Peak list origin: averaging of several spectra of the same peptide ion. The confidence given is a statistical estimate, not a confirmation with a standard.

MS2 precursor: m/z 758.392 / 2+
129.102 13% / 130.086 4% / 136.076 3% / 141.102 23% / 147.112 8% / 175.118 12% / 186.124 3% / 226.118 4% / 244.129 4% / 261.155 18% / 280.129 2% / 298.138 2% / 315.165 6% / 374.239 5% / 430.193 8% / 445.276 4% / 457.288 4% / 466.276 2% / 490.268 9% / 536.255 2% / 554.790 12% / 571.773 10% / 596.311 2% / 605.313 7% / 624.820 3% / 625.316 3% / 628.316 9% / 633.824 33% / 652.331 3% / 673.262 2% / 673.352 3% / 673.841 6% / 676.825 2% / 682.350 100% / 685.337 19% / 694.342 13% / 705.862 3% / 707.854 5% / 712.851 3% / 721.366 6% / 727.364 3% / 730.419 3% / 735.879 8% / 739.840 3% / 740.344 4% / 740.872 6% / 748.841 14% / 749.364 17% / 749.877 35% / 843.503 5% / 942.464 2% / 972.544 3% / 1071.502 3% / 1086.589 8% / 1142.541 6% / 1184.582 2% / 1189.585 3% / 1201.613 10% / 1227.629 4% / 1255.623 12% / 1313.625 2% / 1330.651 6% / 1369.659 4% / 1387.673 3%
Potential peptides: {"[Carbamidomethyl]-KEDNELREALNK": "moderate, 65%", "K[Carbamidomethyl]EDNELREALNK": "very low, 20%", "KE[Carbamidomethyl]DNELREALNK": "very low, 10%"}
Organism: Escherichia coli
Peak assignments (top candidate):
y1	147.11
y2	261.16
y3	374.24
y4	445.28
y6	730.42
y7	843.50
y8	972.54
y9	1086.59
y10	1201.61
y11	1330.65
b1	186.12
b2	315.17
b3	430.19
b7	942.46
b8	1071.50
b8^2	536.26
b9	1142.54
b9^2	571.77
b10	1255.62
b10^2	628.32
b11	1369.66
b11^2	685.34
y1-18	129.10
y1-17	130.09
y2-17	244.13
y10-17	1184.58
y11-17	1313.63
b2-17	298.14
b11-17^2	676.83
a10	1227.63
precursor-17^2	749.88

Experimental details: Taxonomy: Escherichia coli. Fragmentation technique: HCD.